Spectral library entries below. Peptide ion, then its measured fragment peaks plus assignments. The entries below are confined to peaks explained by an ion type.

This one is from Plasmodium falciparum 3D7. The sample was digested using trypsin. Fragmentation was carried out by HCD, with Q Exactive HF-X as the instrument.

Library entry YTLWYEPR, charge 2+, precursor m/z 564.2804
84.045   34 immonium E-H2O | 86.097   1000 immonium L/I |
136.076   497 immonium Y | 237.123   172 a2 |
247.108   146 b2-H2O | 272.173   243 y2 |
360.192   49 b3-H2O | 401.216   38 y3 |
750.355   219 y5 | 863.441   145 y6 |
964.490   38 y7
ID confidence: secure